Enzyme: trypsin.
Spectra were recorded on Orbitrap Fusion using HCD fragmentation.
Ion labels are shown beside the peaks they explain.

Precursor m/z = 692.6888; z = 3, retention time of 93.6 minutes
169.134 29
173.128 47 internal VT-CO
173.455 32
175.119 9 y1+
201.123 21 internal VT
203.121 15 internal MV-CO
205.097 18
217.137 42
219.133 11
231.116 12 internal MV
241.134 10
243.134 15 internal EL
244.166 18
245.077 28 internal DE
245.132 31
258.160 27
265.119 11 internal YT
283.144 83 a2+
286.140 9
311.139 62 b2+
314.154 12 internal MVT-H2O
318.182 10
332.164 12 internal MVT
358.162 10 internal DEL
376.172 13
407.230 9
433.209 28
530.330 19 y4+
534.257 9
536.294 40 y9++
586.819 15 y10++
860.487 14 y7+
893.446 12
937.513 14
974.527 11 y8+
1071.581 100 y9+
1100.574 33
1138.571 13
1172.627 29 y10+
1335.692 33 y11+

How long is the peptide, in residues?
Residue count: 17.

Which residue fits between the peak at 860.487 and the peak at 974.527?
The separation is 114.040, consistent with asparagine (N) at residue mass 114.043.

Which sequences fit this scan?
FYMVTVYTPNSKDELLR
Probability correct: 99%

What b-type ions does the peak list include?
b2.

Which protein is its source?
Exodeoxyribonuclease III (xth, D5RE30), residues 99 to 115.

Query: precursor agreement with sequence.
Using the theoretical m/z of 692.6872, one obtains an error of +2.3 ppm.

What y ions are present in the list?
y1, y4, y7, y8, y9, y10 and y11.